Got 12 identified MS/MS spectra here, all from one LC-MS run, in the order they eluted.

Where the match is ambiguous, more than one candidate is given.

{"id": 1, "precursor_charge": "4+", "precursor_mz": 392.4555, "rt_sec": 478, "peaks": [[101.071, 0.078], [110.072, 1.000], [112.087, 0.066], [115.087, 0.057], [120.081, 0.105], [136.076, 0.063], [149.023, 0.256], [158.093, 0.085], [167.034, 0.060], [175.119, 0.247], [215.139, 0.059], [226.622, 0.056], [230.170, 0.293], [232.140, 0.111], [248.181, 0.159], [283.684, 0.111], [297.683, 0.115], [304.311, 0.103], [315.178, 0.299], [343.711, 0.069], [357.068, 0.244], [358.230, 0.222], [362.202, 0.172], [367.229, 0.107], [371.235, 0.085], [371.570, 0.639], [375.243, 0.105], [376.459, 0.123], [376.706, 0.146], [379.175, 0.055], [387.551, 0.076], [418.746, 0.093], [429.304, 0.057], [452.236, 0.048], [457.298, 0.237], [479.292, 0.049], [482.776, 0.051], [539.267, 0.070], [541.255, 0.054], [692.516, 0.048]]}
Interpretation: [+229.1629]-QVHEIQSHM[+15.9949]GR
Probability correct: 0.99
Molecular formula: C62[13C]4H108N21[15N]O20S
Intensity explained: 59%
Bond coverage: 9 of 10
Protein's organism: Rattus norvegicus
Residues the ladder does not order: S7-H8
Ions assigned: y1 175.119, y2 232.140, y3 379.175, b1 358.230, b2 457.298, b3^2 297.683, b4^2 362.202, b5^2 418.746, b6^2 482.776, y1-NH3 158.093, y3-CH4SO 315.178, y4-CH4SO 452.236, y5-CH4SO 539.267, a2 429.304, precursor-CH4SO^4 376.459, imm Q 101.071, imm H 110.072, imm R-NH3 112.087, cleaved tag 230.170, precursor-CH4SO^4 M+1 376.706

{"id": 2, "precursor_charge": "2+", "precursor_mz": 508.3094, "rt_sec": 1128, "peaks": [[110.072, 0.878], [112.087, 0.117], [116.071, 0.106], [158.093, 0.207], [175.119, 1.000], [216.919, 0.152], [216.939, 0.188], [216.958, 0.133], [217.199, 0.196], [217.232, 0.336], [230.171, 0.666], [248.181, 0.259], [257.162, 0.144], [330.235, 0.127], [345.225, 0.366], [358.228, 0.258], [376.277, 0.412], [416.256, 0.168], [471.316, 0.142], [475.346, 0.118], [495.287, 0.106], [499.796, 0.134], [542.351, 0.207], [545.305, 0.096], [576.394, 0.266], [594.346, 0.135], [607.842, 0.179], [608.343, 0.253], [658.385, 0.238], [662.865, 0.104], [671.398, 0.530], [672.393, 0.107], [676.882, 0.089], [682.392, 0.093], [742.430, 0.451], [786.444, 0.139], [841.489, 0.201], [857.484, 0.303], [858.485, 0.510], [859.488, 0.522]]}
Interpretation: [+229.1629]-QIAEAVR
Probability correct: 0.99
Molecular formula: C41[13C]4H79N12[15N]O13
Intensity explained: 46%
Bond coverage: 6 of 6
Protein's organism: Rattus norvegicus
Residues the ladder does not order: none
Ions assigned: y1 175.119, y3 345.225, y5 545.305, y6 658.385, b1 358.228, b2 471.316, b3 542.351, b4 671.398, b5 742.430, b6 841.489, y1-NH3 158.093, y2-NH3 257.162, a1 330.235, precursor-NH3^2 499.796, imm R-NH3 112.087, cleaved tag 230.171

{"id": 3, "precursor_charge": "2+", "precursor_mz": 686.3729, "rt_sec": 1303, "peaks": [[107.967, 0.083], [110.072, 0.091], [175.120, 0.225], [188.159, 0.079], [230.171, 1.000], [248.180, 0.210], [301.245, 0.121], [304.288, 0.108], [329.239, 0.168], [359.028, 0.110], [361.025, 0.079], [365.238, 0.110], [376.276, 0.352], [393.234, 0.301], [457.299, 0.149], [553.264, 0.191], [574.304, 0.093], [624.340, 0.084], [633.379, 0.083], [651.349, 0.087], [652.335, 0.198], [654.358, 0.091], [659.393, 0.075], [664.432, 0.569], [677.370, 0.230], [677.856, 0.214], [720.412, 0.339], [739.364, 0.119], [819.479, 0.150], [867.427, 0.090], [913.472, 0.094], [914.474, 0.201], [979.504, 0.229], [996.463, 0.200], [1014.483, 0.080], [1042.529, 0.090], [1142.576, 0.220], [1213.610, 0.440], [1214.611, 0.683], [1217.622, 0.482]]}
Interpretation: [+229.1629]-YC[+57.0215]VSQEK[+229.1629]
Probability correct: 0.99
Molecular formula: C54[13C]8H100N12[15N]2O18S
Intensity explained: 46%
Bond coverage: 6 of 6
Residues the ladder does not order: none
Ions assigned: y1 376.276, y3 633.379, y4 720.412, y5 819.479, y6 979.504, b1 393.234, b2 553.264, b3 652.335, b4 739.364, b5 867.427, b6 996.463, a1 365.238, a3 624.340, precursor-H2O^2 677.370, precursor-NH3^2 677.856, cleaved tag 230.171

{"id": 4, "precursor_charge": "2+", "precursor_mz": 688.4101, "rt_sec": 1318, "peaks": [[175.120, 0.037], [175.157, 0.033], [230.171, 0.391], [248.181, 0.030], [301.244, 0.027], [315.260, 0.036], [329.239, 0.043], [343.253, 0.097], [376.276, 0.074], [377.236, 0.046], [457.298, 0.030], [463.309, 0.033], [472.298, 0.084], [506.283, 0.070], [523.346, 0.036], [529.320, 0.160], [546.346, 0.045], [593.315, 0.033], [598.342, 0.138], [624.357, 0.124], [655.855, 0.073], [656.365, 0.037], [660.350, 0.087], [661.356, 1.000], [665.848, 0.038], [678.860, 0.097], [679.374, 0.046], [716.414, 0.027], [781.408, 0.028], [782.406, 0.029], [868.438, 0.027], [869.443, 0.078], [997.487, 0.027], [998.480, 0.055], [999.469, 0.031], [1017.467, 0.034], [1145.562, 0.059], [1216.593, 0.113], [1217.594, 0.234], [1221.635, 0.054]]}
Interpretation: [+229.1629]-VQSATHFK[+229.1629]
Probability correct: 0.90
Molecular formula: C57[13C]8H104N14[15N]2O16
Intensity explained: 21%
Bond coverage: 5 of 7
Residues the ladder does not order: S3-T5
Ions assigned: y1 376.276, y2 523.346, b1 329.239, b2 457.298, b5 716.414, b4-NH3 598.342, a1 301.244, cleaved tag 230.171
Probable co-eluting peptide: [+229.1629]-FESGTC[+57.0215]SK[+229.1629] (2+), giving y2 463.309, b2 506.283, b3 593.315, y5 781.408, y6 868.438, y7 997.487

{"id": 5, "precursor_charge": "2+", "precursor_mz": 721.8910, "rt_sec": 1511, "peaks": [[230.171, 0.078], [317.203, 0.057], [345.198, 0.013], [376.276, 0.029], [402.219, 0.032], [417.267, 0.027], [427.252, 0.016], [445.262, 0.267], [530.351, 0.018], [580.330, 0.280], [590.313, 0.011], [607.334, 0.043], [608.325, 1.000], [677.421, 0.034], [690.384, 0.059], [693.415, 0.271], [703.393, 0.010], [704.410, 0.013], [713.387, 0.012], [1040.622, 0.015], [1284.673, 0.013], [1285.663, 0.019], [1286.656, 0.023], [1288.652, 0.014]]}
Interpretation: [+229.1629]-DASQC[+57.0215]YIK[+229.1629]
Probability correct: 0.90
Molecular formula: C57[13C]8H105N13[15N]2O19S
Intensity explained: 8%
Bond coverage: 2 of 7
Protein's organism: Rattus norvegicus
Residues the ladder does not order: A2-I7
Ions assigned: y1 376.276, b1 345.198, a1 317.203, precursor-NH3^2 713.387, cleaved tag 230.171

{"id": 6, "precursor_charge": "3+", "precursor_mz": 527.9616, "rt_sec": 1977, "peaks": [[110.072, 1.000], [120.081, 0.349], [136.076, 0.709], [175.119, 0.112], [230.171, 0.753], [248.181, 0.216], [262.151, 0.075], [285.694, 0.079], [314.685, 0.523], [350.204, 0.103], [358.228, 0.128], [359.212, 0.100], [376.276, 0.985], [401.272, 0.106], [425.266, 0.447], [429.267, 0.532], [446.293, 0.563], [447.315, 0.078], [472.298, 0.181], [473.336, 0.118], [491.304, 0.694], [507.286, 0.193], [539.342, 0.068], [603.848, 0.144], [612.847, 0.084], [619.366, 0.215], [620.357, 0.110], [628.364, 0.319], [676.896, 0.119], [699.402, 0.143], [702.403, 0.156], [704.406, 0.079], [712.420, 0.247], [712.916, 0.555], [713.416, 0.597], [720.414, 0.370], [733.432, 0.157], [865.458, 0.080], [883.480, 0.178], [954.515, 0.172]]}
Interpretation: [+229.1629]-EIFTYAHDK[+229.1629]
Probability correct: 0.99
Molecular formula: C68[13C]8H114N14[15N]2O20
Intensity explained: 59%
Bond coverage: 8 of 8
Protein's organism: Rattus norvegicus
Residues the ladder does not order: none
Ions assigned: y1 376.276, y2 491.304, y3 628.364, y3^2 314.685, y4 699.402, y4^2 350.204, b1 359.212, b2 472.298, b3 619.366, b4 720.414, b5 883.480, b6 954.515, b4-H2O 702.403, imm H 110.072, imm F 120.081, imm Y 136.076, cleaved tag 230.171

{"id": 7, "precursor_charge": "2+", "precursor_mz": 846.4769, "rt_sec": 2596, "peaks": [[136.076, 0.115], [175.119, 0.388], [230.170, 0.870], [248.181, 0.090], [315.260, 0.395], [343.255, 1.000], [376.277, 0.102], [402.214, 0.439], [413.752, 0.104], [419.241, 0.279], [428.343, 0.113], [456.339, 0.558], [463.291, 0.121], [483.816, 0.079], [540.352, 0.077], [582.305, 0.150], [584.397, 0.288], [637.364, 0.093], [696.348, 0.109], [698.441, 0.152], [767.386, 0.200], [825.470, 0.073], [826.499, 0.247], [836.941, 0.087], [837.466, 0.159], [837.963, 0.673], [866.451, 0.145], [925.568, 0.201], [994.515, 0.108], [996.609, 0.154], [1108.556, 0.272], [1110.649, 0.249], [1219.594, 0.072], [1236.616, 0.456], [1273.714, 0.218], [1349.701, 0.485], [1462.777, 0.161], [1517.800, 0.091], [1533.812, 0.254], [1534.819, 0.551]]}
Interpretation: [+229.1629]-LIQNQVANYPFR
Probability correct: 0.99
Molecular formula: C75[13C]4H123N20[15N]O20
Intensity explained: 82%
Bond coverage: 10 of 11
Residues the ladder does not order: P10-F11
Ions assigned: y1 175.119, y3 419.241, y4 582.305, y5 696.348, y6 767.386, y7 866.451, y8 994.515, y9 1108.556, y10 1236.616, y11 1349.701, b1 343.255, b2 456.339, b3 584.397, b4 698.441, b5 826.499, b6 925.568, b7 996.609, b8 1110.649, b9 1273.714, y3-NH3 402.214, y10-NH3 1219.594, a1 315.260, a2 428.343, precursor-H2O^2 837.466, precursor-NH3^2 837.963, imm Y 136.076, cleaved tag 230.170

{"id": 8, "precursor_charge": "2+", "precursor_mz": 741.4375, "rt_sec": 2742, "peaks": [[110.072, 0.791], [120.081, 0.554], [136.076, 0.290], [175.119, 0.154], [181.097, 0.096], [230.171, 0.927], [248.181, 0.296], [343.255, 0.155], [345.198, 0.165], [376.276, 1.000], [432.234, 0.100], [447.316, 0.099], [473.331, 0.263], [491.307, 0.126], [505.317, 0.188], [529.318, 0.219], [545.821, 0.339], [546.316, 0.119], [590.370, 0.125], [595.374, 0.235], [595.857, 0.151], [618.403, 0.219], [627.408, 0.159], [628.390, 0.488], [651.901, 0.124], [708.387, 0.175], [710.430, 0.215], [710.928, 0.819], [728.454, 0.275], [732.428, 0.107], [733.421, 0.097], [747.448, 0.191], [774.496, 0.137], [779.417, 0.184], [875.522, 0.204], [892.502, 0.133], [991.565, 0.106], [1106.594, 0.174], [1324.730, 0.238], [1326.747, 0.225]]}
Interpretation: [+229.1629]-DSYLALVDK[+229.1629]
Probability correct: 0.99
Molecular formula: C62[13C]8H114N12[15N]2O20
Intensity explained: 35%
Bond coverage: 7 of 8
Protein's organism: Rattus norvegicus
Residues the ladder does not order: Y3-L4
Ions assigned: y1 376.276, y2 491.307, y3 590.370, y5 774.496, b1 345.198, b2 432.234, b4 708.387, b5 779.417, b6 892.502, b7 991.565, b8 1106.594, precursor-H2O^2 732.428, imm Y 136.076, cleaved tag 230.171

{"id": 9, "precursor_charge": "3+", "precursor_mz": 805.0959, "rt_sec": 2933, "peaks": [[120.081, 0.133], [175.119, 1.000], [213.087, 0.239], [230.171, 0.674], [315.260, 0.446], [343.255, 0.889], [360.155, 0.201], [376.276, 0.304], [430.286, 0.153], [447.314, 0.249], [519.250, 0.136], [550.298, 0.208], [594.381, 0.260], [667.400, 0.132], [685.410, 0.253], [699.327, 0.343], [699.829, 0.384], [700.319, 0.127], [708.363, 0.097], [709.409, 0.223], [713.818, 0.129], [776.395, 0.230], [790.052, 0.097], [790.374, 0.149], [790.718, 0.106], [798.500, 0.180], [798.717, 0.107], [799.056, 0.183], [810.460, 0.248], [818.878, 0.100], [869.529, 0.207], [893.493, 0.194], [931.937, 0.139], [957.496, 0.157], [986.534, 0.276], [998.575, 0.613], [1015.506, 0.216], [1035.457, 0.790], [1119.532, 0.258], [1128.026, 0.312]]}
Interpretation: [+229.1629]-SLPASLAEPDFVM[+15.9949]TDFAK[+229.1629]
Probability correct: 0.98
Molecular formula: C104[13C]8H175N21[15N]2O33S
Intensity explained: 38%
Bond coverage: 11 of 17
Protein's organism: Rattus norvegicus
Residues the ladder does not order: S1-L2, P3-S5, P9-V12
Ions assigned: y1 376.276, y2 447.314, y3 594.381, y4 709.409, y5 810.460, y6 957.496, y10^2 708.363, b2 430.286, b5 685.410, b6 798.500, b7 869.529, b8 998.575, y6-CH4SO 893.493, b5-H2O 667.400, internal-PDF 360.155, imm F 120.081, cleaved tag 230.171

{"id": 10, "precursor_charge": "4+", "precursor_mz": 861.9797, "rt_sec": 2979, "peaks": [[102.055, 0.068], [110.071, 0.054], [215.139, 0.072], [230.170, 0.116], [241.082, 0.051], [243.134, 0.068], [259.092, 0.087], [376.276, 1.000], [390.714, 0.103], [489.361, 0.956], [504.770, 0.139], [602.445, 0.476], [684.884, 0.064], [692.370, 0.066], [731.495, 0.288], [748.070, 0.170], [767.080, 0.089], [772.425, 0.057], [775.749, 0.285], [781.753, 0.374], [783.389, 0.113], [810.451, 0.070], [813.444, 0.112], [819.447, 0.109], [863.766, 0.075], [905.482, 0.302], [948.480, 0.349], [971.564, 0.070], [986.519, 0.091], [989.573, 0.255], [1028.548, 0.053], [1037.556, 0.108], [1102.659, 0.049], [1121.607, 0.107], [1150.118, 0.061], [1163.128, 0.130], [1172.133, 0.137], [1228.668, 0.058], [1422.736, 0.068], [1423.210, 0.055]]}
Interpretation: [+229.1629]-FYQDLK[+229.1629]DRDVTFSPATIEEELIK[+229.1629]
Probability correct: 0.90
Molecular formula: C149[13C]12H253N32[15N]3O47
Intensity explained: 76%
Bond coverage: 10 of 22
Residues the ladder does not order: F1-D4, L5-D7, R8-S13, P14-A15
Ions assigned: y1 376.276, y2 489.361, y3 602.445, y4 731.495, y6 989.573, y7 1102.659, b4 783.389, b7^2 684.884, b13^2 1037.556, b15^2 1121.607, b15^3 748.070, b16^2 1172.133, b16^3 781.753, b17^2 1228.668, b17^3 819.447, b19^3 905.482, y6-H2O 971.564, b13-H2O^2 1028.548, b16-H2O^2 1163.128, internal-TI 215.139, internal-EE-H2O 241.082, internal-IE 243.134, internal-EE 259.092, imm E 102.055, cleaved tag 230.170

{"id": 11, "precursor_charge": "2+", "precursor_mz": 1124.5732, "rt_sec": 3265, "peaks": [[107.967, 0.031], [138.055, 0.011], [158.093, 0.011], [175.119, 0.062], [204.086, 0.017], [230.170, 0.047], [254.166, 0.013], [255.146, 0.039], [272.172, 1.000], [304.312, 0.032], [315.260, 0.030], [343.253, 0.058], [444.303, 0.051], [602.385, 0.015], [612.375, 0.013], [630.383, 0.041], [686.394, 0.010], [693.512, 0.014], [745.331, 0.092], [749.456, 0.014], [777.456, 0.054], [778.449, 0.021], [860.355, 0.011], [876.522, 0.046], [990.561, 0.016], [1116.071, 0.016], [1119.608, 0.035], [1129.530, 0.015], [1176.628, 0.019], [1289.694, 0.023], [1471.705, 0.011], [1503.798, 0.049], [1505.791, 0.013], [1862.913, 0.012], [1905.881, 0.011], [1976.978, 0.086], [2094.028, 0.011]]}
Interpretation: [+229.1629]-LTWFVNEGLVDGWDDPR
Probability correct: 0.99
Molecular formula: C101[13C]4H151N24[15N]O30
Intensity explained: 89%
Bond coverage: 12 of 16
Residues the ladder does not order: L9-V10, G12-D15
Ions assigned: y1 175.119, y2 272.172, y6 745.331, y7 860.355, y10 1129.530, y16 1905.881, b1 343.253, b2 444.303, b3 630.383, b4 777.456, b5 876.522, b6 990.561, b7 1119.608, b8 1176.628, b11 1503.798, b15 1976.978, y1-NH3 158.093, y2-NH3 255.146, b3-H2O 612.375, a1 315.260, a3 602.385, a4 749.456, cleaved tag 230.170

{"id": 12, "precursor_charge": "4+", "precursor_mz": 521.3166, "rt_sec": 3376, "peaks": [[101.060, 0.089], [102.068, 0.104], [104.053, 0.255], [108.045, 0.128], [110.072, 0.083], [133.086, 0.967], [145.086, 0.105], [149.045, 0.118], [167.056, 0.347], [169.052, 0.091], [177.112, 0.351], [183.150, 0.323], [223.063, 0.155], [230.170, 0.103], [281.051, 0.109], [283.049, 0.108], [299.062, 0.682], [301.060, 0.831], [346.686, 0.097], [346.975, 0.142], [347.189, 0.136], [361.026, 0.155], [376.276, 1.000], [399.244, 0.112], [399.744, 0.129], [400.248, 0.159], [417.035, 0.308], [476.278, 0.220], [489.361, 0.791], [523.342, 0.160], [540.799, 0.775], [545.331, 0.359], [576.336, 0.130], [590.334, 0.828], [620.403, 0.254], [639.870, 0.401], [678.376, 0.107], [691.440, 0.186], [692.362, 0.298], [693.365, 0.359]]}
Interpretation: [+229.1629]-ALTGHLEEVVLAMLK[+229.1629]
Probability correct: 0.99
Molecular formula: C89[13C]8H166N20[15N]2O25S
Intensity explained: 41%
Bond coverage: 8 of 14
Protein's organism: Rattus norvegicus
Residues the ladder does not order: A1-E7
Ions assigned: y1 376.276, y2 489.361, y3 620.403, y4 691.440, b7^2 476.278, b8^2 540.799, b9^2 590.334, b10^2 639.870, imm M 104.053, imm H 110.072, cleaved tag 230.170

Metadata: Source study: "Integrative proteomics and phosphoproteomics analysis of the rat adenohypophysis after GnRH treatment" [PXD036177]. organism=Rattus norvegicus. Recorded for this sample: material: adenohypophysis; multiplexed conditions: negative control and GnRH (gonadorelin) treated. Peptides were produced with trypsin as the protease. How were the spectra acquired? On Q Exactive HF, using HCD.